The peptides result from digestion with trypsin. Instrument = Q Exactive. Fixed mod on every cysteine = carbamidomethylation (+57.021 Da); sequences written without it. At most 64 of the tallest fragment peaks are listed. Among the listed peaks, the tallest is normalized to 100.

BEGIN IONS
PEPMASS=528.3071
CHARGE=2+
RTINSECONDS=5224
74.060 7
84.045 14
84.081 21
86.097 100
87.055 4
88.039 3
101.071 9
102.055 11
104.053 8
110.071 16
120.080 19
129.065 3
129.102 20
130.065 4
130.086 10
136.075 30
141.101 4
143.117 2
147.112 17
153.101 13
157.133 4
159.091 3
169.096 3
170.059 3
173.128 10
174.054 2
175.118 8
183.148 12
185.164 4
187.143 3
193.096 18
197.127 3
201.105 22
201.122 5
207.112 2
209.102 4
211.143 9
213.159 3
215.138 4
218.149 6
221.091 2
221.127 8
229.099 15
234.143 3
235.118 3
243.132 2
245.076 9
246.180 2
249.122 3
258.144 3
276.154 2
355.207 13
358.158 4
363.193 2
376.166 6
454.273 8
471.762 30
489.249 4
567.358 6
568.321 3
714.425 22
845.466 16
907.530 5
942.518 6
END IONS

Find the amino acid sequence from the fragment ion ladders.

The precursor appears at m/z 528.3071 with charge 2+; its neutral mass is 1054.600 Da.

Reading the y ions from the C-terminus, with water plus a proton (19.018) as the start:
y1 147.112: +128.094 = K
y2 218.149: +71.037 = A
y3 355.207: +137.058 = H
y4 454.273: +99.066 = V
y5 567.358: +113.085 = L/I
y6 714.425: +147.067 = F
y7 845.466: +131.041 = M
y8 942.518: +97.052 = P
The gap from the last y ion to the whole peptide (MH+) is 113.09, which corresponds to L/I

Stepping through the b ions from the N-terminus, beginning from a proton (1.007):
b2 211.143: +210.136 = possibly L/I + P
b4 489.249: +278.106 = possibly D + Y, or F + M

Matched peptide: IPMFLVHAK. Calculated mass: 1054.600 Da. These steps cannot tell L from I.

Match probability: 99%
Labelled peaks: 147.11 (y1), 218.15 (y2), 355.21 (y3), 454.27 (y4), 567.36 (y5), 714.43 (y6), 845.47 (y7), 942.52 (y8), 471.76 (y8 2+), 211.14 (b2), 489.25 (b4), 129.10 (y1-H2O), 130.09 (y1-NH3), 201.12 (y2-NH3), 183.15 (a2), 185.16 (int. LV-CO), 201.11 (int. PM-CO), 209.10 (int. HA), 213.16 (int. LV), 229.10 (int. PM), 376.17 (int. PMF), 84.08 (Imm-K-NH3), 86.10 (Imm-L/I), 104.05 (Imm-M), 110.07 (Imm-H), 120.08 (Imm-F)